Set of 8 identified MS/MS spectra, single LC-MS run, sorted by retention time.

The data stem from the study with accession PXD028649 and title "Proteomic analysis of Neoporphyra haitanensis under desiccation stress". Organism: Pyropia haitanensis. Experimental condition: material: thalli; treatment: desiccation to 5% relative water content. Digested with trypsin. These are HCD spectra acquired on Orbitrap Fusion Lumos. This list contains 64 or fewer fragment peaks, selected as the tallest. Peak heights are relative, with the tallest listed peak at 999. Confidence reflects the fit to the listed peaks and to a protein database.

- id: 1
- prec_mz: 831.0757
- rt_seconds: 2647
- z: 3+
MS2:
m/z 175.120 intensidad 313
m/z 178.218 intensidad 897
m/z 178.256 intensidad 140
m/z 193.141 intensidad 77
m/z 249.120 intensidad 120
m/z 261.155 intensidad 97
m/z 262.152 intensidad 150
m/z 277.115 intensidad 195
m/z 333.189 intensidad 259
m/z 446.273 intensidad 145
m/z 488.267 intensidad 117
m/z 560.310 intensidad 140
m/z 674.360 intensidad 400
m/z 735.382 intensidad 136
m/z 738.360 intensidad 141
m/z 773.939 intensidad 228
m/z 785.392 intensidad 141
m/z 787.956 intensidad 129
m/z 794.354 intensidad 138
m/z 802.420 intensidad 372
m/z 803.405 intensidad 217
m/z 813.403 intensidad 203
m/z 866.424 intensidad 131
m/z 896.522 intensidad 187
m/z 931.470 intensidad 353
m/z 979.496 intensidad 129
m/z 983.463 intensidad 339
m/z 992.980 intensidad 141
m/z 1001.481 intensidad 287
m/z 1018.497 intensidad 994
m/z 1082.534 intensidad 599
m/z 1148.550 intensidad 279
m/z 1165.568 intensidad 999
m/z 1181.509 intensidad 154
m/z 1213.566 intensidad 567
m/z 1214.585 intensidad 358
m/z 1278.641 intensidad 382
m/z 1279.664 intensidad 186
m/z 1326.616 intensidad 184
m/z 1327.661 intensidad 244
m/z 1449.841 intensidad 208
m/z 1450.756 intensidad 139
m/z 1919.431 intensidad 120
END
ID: FEAPIHSSNVMLFSEQNNIASR
Certainty: secure, 99%
Error: +3.7 ppm; Cleavages seen: 14 of 21; Residues whose order the peaks leave open: F1-E2, A3-N9
Fragment assignments:
- y1, 175.120
- y2, 262.152
- y3, 333.189
- y4, 446.273
- y5, 560.310
- y6, 674.360
- y7, 802.420
- y8, 931.470
- y9, 1018.497
- y10, 1165.568
- y11, 1278.641
- b2, 277.115
- b9, 983.463
- b10, 1082.534
- b11, 1213.566
- y7-NH3, 785.392
- y9-NH3, 1001.481
- y10-NH3, 1148.550
- a2, 249.120

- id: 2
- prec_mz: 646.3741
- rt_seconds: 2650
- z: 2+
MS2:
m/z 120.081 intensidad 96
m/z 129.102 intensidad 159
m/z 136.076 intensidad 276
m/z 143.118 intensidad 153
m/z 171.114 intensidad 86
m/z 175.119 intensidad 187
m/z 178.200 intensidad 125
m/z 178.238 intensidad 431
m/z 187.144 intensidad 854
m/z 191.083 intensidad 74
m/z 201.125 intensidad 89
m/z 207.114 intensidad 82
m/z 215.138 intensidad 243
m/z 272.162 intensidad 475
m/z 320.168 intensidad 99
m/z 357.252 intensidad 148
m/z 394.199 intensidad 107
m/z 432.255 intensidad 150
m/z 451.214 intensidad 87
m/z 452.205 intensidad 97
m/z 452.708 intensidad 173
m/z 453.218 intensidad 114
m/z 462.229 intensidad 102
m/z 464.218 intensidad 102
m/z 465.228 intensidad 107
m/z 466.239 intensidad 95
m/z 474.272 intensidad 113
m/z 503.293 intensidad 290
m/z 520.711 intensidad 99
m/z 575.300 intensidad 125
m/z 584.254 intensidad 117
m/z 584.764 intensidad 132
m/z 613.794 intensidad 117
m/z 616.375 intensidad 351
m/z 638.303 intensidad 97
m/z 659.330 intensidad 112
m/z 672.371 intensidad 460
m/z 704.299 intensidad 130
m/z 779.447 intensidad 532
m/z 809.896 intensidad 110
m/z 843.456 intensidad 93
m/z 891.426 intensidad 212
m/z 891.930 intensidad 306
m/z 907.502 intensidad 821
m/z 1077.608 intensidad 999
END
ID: TIGIQYIAAVSR
Certainty: secure, 99%
Error: +3.1 ppm; Cleavages seen: 8 of 11; Residues whose order the peaks leave open: T1-I2, A9-S11
Fragment assignments:
- y1, 175.119
- y4, 432.255
- y5, 503.293
- y6, 616.375
- y7, 779.447
- y8, 907.502
- y10, 1077.608
- b2, 215.138
- b3, 272.162
- b6-NH3, 659.330
- b8-NH3, 843.456
- a2, 187.144
- internal IG-CO, 143.118
- internal IG, 171.114
- imm(Y), 136.076

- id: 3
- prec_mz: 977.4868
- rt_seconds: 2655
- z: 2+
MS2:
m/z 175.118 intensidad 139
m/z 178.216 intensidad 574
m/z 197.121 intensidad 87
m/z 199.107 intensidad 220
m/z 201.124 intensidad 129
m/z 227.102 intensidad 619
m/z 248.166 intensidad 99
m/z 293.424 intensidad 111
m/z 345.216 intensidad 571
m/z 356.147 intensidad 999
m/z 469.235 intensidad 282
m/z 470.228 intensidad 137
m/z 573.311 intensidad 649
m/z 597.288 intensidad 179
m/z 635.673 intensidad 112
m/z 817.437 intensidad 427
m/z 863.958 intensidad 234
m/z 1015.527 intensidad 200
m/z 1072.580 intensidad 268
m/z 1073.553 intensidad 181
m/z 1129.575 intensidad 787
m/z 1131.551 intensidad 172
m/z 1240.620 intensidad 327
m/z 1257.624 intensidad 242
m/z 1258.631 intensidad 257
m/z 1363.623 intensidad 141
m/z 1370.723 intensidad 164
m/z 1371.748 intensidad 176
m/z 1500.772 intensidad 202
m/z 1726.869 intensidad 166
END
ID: EVPEELQGGPTPFPMPTK
Certainty: probable, 90%
Error: +1.9 ppm; Cleavages seen: 8 of 17; Residues whose order the peaks leave open: E1-E5, P10-T11, P12-F13, P14-M15, T17-K18
Fragment assignments:
- y2, 248.166
- y3, 345.216
- y5, 573.311
- y7, 817.437
- y9, 1015.527
- y11, 1129.575
- y12, 1257.624
- y13, 1370.723
- y12-NH3, 1240.620
- a2, 201.124
- internal PEE, 356.147
- internal PEEL, 469.235
- internal PEELQ, 597.288
- y12 13C, 1258.631

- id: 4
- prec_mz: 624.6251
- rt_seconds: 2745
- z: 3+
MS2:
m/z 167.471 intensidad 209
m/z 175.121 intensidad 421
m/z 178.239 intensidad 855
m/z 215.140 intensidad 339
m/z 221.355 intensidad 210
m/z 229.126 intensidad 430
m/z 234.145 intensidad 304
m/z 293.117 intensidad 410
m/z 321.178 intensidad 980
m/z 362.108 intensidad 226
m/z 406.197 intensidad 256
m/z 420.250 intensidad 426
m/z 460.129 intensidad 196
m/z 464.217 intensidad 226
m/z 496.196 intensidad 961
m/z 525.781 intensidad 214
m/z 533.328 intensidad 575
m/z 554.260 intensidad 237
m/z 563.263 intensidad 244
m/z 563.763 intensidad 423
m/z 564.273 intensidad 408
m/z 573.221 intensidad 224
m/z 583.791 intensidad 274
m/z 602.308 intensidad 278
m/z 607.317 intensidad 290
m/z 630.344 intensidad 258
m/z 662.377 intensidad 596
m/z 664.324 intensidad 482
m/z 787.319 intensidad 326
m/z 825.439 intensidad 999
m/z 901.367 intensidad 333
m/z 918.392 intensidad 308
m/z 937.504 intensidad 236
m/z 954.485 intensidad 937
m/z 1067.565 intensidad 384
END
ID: IDDDNMTLEYELVSSK
Certainty: secure, 99%
Error: +1.5 ppm; Cleavages seen: 9 of 15; Residues whose order the peaks leave open: I1-N5, M6-T7, S15-K16
Fragment assignments:
- y2, 234.145
- y3, 321.178
- y4, 420.250
- y5, 533.328
- y6, 662.377
- y7, 825.439
- y8, 954.485
- y9, 1067.565
- b5, 573.221
- b8, 918.392
- y9-NH3++, 525.781
- b8-NH3, 901.367
- internal TL, 215.140
- internal EY, 293.117
- internal LEY, 406.197

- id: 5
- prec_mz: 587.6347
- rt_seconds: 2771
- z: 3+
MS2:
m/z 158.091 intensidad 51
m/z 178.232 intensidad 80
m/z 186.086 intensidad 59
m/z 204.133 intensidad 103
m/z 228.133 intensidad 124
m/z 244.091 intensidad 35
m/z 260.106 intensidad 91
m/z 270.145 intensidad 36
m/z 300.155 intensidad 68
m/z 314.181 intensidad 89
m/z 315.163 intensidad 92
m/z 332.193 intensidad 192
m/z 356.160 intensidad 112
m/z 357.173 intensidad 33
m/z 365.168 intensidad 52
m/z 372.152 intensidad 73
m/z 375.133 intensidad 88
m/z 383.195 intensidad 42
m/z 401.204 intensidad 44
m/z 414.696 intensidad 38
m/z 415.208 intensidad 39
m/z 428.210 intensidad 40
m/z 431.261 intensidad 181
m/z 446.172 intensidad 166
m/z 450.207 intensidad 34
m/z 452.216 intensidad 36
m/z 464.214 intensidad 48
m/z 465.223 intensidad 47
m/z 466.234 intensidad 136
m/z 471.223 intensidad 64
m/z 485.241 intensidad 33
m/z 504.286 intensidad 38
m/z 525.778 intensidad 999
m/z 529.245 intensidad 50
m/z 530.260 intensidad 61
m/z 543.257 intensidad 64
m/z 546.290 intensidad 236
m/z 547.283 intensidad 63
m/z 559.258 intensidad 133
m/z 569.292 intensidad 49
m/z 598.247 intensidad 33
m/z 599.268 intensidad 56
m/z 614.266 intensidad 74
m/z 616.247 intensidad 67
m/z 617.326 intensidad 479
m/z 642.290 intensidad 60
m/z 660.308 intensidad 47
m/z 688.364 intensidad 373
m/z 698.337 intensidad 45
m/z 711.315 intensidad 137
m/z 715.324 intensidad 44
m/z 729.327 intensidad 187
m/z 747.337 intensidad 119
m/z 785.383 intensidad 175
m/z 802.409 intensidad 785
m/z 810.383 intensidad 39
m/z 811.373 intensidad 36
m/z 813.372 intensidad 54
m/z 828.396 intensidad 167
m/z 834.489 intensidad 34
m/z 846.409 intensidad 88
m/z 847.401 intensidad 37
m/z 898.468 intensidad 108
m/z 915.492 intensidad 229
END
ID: MQDAITSVINAADVQGK
Certainty: secure, 99%
Error: +2.7 ppm; Cleavages seen: 14 of 16; Residues whose order the peaks leave open: M1-Q2, G16-K17
Fragment assignments:
- y2, 204.133
- y3, 332.193
- y4, 431.261
- y5, 546.290
- y6, 617.326
- y7, 688.364
- y8, 802.409
- y9, 915.492
- b2, 260.106
- b3, 375.133
- b4, 446.172
- b5, 559.258
- b6, 660.308
- b7, 747.337
- b8, 846.409
- y3-H2O, 314.181
- y3-NH3, 315.163
- y6-H2O++, 300.155
- y8-NH3, 785.383
- y9-NH3, 898.468
- b6-H2O, 642.290
- b7-H2O, 729.327
- b8-H2O, 828.396
- internal NA-CO, 158.091
- internal NA, 186.086
- internal IN, 228.133
- internal NAAD, 372.152
- internal DAIT, 401.204

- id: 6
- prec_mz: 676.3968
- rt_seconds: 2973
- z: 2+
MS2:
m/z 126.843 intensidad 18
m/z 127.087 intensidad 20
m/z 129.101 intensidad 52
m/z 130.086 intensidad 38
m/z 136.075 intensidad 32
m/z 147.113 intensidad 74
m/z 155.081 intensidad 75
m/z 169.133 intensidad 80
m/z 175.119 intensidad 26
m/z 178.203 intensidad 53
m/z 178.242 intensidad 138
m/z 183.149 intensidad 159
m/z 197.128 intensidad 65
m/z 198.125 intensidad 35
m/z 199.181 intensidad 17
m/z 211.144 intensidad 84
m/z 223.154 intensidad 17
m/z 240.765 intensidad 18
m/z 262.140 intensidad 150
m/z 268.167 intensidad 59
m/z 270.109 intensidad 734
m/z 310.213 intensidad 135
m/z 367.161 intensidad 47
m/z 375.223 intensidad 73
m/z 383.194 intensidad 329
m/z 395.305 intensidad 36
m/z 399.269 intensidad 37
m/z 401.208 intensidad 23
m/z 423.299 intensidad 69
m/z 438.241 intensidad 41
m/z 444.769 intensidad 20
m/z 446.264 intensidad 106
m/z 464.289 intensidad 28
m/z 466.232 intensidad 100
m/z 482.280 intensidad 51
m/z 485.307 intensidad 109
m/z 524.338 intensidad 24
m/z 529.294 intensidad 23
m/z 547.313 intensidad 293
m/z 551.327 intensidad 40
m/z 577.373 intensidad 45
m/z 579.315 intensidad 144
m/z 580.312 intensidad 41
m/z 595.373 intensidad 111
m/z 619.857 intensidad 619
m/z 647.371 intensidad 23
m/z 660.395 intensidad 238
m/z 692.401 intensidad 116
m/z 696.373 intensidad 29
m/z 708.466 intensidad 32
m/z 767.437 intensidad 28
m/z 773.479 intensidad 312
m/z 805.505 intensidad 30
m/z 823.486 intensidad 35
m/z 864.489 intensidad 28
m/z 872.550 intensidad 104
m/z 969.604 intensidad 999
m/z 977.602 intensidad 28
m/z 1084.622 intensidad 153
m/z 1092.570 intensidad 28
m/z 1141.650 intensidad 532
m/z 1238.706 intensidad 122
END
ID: LPGDPVLITALDK
Certainty: secure, 99%
Error: +2.4 ppm; Cleavages seen: 12 of 12; Residues whose order the peaks leave open: none
Fragment assignments:
- y1, 147.113
- y2, 262.140
- y3, 375.223
- y4, 446.264
- y5, 547.313
- y6, 660.395
- y7, 773.479
- y8, 872.550
- y9, 969.604
- y9++, 485.307
- y10, 1084.622
- y11, 1141.650
- y12, 1238.706
- y12++, 619.857
- b2, 211.144
- b3, 268.167
- b4, 383.194
- b6, 579.315
- b7, 692.401
- y1-H2O, 129.101
- y1-NH3, 130.086
- y5-H2O, 529.294
- a2, 183.149
- internal PG-CO, 127.087
- internal PG, 155.081
- internal PV-CO, 169.133
- internal PV, 197.128
- internal PGD, 270.109
- internal PVL, 310.213
- internal PGDP, 367.161
- internal PVLI, 423.299
- internal PGDPV, 466.232

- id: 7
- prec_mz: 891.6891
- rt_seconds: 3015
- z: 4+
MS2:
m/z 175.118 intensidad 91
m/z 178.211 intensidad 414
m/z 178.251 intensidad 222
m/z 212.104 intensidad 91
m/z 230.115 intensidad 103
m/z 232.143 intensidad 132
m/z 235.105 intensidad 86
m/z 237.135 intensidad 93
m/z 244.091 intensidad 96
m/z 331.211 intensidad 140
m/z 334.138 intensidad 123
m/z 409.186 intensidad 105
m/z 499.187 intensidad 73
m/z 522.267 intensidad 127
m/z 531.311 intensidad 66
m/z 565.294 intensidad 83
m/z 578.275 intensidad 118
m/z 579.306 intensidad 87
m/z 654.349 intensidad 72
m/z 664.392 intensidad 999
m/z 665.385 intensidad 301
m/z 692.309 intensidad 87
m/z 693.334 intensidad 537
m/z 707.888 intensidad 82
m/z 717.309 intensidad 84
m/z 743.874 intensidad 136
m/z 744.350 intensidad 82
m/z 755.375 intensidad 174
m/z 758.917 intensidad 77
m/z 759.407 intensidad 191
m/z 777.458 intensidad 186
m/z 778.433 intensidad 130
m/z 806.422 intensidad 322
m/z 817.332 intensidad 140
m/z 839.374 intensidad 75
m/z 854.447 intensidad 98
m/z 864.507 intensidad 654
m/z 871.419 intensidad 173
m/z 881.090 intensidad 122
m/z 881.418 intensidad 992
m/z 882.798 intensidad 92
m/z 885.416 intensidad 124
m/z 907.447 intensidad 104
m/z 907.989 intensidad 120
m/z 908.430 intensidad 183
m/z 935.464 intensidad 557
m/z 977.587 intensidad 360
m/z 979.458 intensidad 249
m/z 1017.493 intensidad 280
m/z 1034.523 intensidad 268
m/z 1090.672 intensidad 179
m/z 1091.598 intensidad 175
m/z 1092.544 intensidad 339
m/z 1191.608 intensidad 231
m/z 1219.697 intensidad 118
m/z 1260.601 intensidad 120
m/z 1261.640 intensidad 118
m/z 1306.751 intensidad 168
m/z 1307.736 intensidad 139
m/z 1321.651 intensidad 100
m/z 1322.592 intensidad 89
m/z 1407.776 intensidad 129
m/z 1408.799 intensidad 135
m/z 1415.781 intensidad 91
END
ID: HVGDLGNIEVGDDQTAEYDQTSELISLPHVVGR
Certainty: secure, 99%
Error: +2.7 ppm; Cleavages seen: 18 of 32; Residues whose order the peaks leave open: H1-V2, G3-D4, G6-N7, G11-Q20, P28-V30
Fragment assignments:
- y1, 175.118
- y2, 232.143
- y3, 331.211
- y6, 664.392
- y7, 777.458
- y8, 864.507
- y9, 977.587
- y10, 1090.672
- y11, 1219.697
- y12, 1306.751
- y13, 1407.776
- b2, 237.135
- b4, 409.186
- b5, 522.267
- b7, 693.334
- b8, 806.422
- b9, 935.464
- b10, 1034.523
- b10-NH3, 1017.493
- internal QT-H2O, 212.104
- internal QT, 230.115

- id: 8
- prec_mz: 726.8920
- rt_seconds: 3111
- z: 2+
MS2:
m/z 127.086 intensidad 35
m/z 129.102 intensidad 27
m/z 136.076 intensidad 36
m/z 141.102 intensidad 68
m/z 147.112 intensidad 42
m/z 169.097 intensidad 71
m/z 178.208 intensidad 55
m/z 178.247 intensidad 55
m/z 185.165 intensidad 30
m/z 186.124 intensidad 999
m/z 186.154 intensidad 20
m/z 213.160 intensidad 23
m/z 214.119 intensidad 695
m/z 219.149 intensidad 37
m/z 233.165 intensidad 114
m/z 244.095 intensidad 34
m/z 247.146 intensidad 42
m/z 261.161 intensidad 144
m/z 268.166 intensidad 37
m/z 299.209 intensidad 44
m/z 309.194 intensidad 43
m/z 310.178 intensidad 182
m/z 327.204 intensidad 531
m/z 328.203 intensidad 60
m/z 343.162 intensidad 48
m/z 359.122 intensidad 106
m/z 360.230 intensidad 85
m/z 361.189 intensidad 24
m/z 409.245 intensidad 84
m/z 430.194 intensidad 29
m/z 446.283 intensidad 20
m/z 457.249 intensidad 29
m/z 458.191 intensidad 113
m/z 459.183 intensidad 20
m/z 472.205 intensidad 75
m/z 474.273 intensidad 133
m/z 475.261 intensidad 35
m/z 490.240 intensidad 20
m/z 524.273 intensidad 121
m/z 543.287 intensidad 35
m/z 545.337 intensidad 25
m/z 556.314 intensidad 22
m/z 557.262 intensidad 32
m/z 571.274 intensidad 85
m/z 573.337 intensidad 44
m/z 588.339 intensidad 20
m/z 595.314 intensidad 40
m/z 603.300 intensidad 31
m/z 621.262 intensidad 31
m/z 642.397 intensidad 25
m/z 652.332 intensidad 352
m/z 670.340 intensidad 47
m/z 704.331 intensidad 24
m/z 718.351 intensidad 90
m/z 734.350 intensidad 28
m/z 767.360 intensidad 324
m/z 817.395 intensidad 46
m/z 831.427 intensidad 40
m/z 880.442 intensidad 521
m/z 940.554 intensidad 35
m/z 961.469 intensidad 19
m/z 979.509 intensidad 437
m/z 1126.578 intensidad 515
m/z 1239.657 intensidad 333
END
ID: NVLFVIDGADVYK
Certainty: secure, 99%
Error: +2.3 ppm; Cleavages seen: 11 of 12; Residues whose order the peaks leave open: N1-V2
Fragment assignments:
- y1, 147.112
- y2, 310.178
- y3, 409.245
- y4, 524.273
- y5, 595.314
- y6, 652.332
- y7, 767.360
- y8, 880.442
- y9, 979.509
- y10, 1126.578
- y11, 1239.657
- b2, 214.119
- b3, 327.204
- b4, 474.273
- b5, 573.337
- y1-H2O, 129.102
- b3-H2O, 309.194
- b4-NH3, 457.249
- b5-NH3, 556.314
- a2, 186.124
- a3, 299.209
- internal VL-CO, 185.165
- internal VL, 213.160
- internal FV-CO, 219.149
- internal LF-CO, 233.165
- internal DGA, 244.095
- internal FV, 247.146
- internal LF, 261.161
- internal GADV, 343.162
- internal DGAD, 359.122
- internal VLF, 360.230
- imm(Y), 136.076